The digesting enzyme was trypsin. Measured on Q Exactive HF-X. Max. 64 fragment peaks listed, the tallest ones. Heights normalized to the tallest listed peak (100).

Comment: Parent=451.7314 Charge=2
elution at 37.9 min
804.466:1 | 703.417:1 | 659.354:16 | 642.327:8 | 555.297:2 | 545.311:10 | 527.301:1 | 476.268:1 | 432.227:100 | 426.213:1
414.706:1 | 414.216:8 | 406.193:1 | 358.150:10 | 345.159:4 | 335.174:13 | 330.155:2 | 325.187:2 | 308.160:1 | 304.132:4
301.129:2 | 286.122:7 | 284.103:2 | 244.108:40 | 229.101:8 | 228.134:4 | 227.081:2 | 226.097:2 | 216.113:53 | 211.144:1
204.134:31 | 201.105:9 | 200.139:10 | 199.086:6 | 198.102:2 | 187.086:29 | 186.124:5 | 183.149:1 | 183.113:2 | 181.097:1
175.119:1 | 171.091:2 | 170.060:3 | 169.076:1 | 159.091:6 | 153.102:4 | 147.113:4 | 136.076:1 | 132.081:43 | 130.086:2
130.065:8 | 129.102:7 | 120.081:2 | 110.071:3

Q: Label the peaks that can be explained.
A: {"y1": 147.11, "y2": 204.13, "y3": 335.17, "y4": 432.23, "y5": 545.31, "y6": 659.35, "b2": 244.11, "b3": 358.15, "y1-H2O": 129.10, "y1-NH3": 130.09, "y2-H2O": 186.12, "y4-H2O": 414.22, "y6-NH3": 642.33, "y7-NH3^2+": 414.71, "b2-H2O": 226.10, "a2": 216.11, "a3": 330.16, "int IP-CO": 183.15, "int NI-CO": 200.14, "int PM-CO": 201.11, "int IP": 211.14, "int NI": 228.13, "int PM": 229.10, "int PMG": 286.12, "int WN": 301.13, "int NIP": 325.19, "W immonium": 159.09}

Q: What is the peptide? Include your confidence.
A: GWNIPMGK [firm]

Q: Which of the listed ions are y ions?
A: y1, y2, y3, y4, y5 and y6.

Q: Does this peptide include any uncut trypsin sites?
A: Missed cleavages: none.